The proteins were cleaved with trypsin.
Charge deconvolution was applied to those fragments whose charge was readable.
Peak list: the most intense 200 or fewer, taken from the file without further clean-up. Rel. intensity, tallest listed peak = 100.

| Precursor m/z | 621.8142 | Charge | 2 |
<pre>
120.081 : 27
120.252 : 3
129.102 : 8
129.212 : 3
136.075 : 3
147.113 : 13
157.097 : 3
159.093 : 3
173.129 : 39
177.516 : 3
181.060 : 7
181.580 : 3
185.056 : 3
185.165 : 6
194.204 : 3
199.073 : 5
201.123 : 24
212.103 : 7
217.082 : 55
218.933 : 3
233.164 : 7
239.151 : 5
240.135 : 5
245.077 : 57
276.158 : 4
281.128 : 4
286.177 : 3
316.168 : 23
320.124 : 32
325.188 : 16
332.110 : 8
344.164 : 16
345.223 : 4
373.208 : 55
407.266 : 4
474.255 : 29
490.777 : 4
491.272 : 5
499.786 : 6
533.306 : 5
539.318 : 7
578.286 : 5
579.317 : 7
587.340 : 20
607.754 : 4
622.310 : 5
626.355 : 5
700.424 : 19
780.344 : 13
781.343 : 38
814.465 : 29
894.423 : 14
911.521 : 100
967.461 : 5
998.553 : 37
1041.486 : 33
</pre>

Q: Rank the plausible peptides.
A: DESPNLLTPEK
Reliability: confident

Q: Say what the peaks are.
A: 911.52 is y8, 245.08 is b2, 217.08 is a2, 373.21 is y3, 998.55 is y9, 474.26 is y4, 814.47 is y7, 587.34 is y5, 700.42 is y6, 325.19 is int PNL, 147.11 is y1, 129.10 is y1-H2O, 332.11 is b3, 212.10 is int PN, 539.32 is int PNLLT, 499.79 is y9^2, 491.27 is y9-NH3^2, 967.46 is b9, 276.16 is y2, 490.78 is y9-H2O^2

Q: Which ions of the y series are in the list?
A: y1, y2, y3, y4, y5, y6, y7, y8 and y9.

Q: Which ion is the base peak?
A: The m/z 911.521 peak is y8, meaning the last 8 residues (PNLLTPEK), charge 1+.